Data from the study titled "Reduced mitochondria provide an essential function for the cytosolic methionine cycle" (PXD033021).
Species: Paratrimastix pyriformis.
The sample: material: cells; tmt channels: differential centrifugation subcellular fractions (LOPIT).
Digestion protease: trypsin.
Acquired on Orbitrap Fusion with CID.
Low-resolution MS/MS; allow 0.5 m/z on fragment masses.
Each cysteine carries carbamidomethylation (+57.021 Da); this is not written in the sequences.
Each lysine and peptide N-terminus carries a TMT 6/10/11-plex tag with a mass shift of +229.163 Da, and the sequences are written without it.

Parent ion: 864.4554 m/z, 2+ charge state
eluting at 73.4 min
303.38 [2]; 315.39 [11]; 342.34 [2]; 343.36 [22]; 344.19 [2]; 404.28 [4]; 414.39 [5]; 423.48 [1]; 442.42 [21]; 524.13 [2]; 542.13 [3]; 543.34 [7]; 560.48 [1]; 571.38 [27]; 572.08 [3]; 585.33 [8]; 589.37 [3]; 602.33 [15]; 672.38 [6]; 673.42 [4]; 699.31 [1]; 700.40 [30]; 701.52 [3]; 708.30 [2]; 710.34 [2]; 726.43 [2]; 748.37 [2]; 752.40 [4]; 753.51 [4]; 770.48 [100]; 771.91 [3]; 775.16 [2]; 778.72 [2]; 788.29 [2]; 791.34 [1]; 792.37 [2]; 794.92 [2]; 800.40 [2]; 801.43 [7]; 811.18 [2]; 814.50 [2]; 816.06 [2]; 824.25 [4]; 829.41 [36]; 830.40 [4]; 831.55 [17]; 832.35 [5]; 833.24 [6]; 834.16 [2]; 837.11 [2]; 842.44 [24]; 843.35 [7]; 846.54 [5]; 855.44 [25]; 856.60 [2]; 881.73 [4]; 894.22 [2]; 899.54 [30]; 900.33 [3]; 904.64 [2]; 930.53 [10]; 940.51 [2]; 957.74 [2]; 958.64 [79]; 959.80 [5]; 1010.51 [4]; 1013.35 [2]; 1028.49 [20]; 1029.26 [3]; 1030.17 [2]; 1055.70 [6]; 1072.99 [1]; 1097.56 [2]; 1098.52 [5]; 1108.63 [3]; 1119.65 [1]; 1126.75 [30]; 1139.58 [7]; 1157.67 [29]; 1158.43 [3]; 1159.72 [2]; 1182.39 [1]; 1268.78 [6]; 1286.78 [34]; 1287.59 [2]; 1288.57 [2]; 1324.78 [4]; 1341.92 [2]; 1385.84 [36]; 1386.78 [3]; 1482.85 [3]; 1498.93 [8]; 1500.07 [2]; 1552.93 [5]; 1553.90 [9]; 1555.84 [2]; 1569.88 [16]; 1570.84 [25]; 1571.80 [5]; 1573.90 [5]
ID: LVEEEEPAPTTGAR - 0.99
Modifications: only the fixed ones
Molecular formula: C71[13C]4H123N18[15N]O27
Calculated monoisotopic mass: 1726.8940 Da
Backbone bonds with an ion: 11 of 13
Peak annotations: 404.28 [y4], 602.33 [y6], 770.48 [y8], 899.54 [y9], 1028.49 [y10], 1157.67 [y11], 1286.78 [y12], 1385.84 [y13], 343.36 [b1], 442.42 [b2], 571.38 [b3], 700.40 [b4], 829.41 [b5], 958.64 [b6], 1055.70 [b7], 1126.75 [b8], 1324.78 [b10], 1482.85 [b12], 1553.90 [b13], 585.33 [y6-NH3], 752.40 [y8-H2O], 753.51 [y8-NH3], 1010.51 [y10-H2O], 1139.58 [y11-H2O], 1268.78 [y12-H2O], 940.51 [b6-H2O], 1108.63 [b8-H2O], 315.39 [a1], 414.39 [a2], 543.34 [a3], 672.38 [a4], 801.43 [a5], 930.53 [a6], 855.44 [parent-H2O++], 701.52 [b4 iso1], 830.40 [b5 iso1], 959.80 [b6 iso1], 1287.59 [y12 iso1], 1386.78 [y13 iso1]